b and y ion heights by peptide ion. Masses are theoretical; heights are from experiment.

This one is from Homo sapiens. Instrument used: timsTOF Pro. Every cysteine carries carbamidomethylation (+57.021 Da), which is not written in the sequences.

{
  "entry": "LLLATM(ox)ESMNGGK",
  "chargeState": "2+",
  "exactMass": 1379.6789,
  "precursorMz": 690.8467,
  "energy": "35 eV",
  "mass": [227.175, 340.259, 375.199, 506.239, 593.271, 722.314, 869.349, 970.397, 1041.434, 1154.518],
  "i": [95, 18, 84, 98, 9, 56, 24, 55, 100, 29],
  "ann": ["b2", "b3", "y4", "y5", "y6", "y7", "y8", "y9", "y10", "y11"]
}

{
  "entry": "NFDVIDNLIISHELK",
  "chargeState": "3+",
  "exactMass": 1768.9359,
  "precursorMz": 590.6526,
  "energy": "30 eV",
  "mass": [526.298, 613.330, 726.414, 754.920, 839.499, 1181.652, 1294.737],
  "i": [100, 50, 90, 79, 38, 35, 62],
  "ann": ["y4", "y5", "y6", "y13(2+)", "y7", "y10", "y11"]
}

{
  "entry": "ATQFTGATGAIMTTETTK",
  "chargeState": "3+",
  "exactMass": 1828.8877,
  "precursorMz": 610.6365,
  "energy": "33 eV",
  "mass": [448.219, 478.251, 579.298, 606.288, 680.346, 811.387, 829.409, 835.394, 906.432, 924.471, 995.508, 1019.516],
  "i": [5, 97, 55, 30, 100, 24, 21, 34, 28, 67, 48, 30],
  "ann": ["b4", "y4", "y5", "b6", "y6", "y7", "y16(2+)", "b9", "b10", "y8", "y9", "b11"]
}

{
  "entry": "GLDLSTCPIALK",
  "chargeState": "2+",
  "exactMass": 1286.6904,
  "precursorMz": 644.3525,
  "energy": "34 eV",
  "mass": [260.197, 286.140, 331.234, 399.224, 541.371, 701.401, 747.334, 802.449, 889.481, 1002.565, 1117.592, 1141.592],
  "i": [53, 83, 100, 84, 18, 53, 81, 83, 84, 41, 100, 53],
  "ann": ["y2", "b3", "y3", "b4", "y5", "y6", "b7", "y7", "y8", "y9", "y10", "b11"]
}

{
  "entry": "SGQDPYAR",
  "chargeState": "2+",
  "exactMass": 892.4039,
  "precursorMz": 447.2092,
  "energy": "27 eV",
  "mass": [388.146, 409.219, 506.272, 621.299, 749.358, 806.379],
  "i": [34, 18, 100, 36, 17, 24],
  "ann": ["b4", "y3", "y4", "y5", "y6", "y7"]
}

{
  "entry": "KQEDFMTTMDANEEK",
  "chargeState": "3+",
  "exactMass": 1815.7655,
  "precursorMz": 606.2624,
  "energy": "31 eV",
  "mass": [276.155, 390.173, 418.676, 501.230, 519.241, 590.278, 614.255, 648.299, 705.305, 779.339, 836.345, 880.387, 937.393, 981.435, 1038.441],
  "i": [12, 30, 23, 17, 20, 12, 18, 42, 100, 19, 21, 14, 19, 11, 5],
  "ann": ["y2", "b6(2+)", "y7(2+)", "b4", "y4", "y5", "b10(2+)", "b5", "y6", "b6", "y7", "b7", "y8", "b8", "y9"]
}

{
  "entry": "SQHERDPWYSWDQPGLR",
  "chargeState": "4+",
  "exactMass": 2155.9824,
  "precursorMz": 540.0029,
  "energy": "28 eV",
  "mass": [345.224, 353.157, 377.167, 442.277, 482.199, 561.272, 570.336, 600.265, 643.781, 685.363, 753.327, 794.334, 850.380, 858.363, 871.442, 1036.459, 1199.523, 1286.555],
  "i": [14, 23, 100, 77, 41, 42, 60, 92, 50, 45, 31, 55, 32, 55, 46, 6, 41, 61],
  "ann": ["y3", "b3", "b6(2+)", "y4", "b4", "y9(2+)", "y5", "b9(2+)", "b10(2+)", "y6", "b6", "b12(2+)", "b7", "b13(2+)", "y7", "b8", "b9", "b10"]
}

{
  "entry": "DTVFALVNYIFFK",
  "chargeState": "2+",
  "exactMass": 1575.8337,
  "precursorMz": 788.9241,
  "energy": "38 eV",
  "mass": [316.150, 441.250, 463.219, 554.334, 717.397, 831.440, 930.508, 1043.592, 1114.630, 1261.698],
  "i": [66, 81, 50, 36, 47, 36, 100, 66, 7, 7],
  "ann": ["b3", "y3", "b4", "y4", "y5", "y6", "y7", "y8", "y9", "y10"]
}

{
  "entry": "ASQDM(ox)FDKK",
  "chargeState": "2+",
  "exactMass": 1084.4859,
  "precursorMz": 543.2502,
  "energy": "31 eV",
  "mass": [275.208, 390.235, 402.162, 537.303, 549.197, 684.339, 799.365, 811.293, 927.424, 1014.456],
  "i": [100, 33, 32, 35, 10, 39, 35, 31, 44, 22],
  "ann": ["y2", "y3", "b4", "y4", "b5", "y5", "y6", "b7", "y7", "y8"]
}

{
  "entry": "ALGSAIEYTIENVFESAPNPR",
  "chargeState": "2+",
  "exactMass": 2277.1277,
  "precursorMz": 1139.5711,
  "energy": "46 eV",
  "mass": [386.215, 400.219, 483.267, 513.303, 554.305, 641.337, 642.346, 770.379, 805.409, 906.457, 917.448, 1019.541, 1130.559, 1259.601, 1361.695, 1372.686, 1473.733],
  "i": [8, 80, 84, 72, 49, 60, 100, 67, 51, 71, 79, 50, 19, 55, 77, 22, 45],
  "ann": ["y3", "b5", "y4", "b6", "y5", "y6", "b7", "y7", "b8", "b9", "y8", "b10", "y10", "y11", "b13", "y12", "y13"]
}

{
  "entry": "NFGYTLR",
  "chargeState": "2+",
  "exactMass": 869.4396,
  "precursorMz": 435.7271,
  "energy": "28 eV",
  "mass": [262.119, 288.203, 319.140, 389.251, 482.203, 552.314, 609.336, 756.404],
  "i": [24, 23, 19, 38, 23, 100, 30, 22],
  "ann": ["b2", "y2", "b3", "y3", "b4", "y4", "y5", "y6"]
}

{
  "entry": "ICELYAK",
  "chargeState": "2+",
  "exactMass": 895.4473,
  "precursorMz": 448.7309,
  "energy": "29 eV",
  "mass": [381.213, 403.165, 494.297, 623.340, 783.371],
  "i": [18, 38, 30, 73, 100],
  "ann": ["y3", "b3", "y4", "y5", "y6"]
}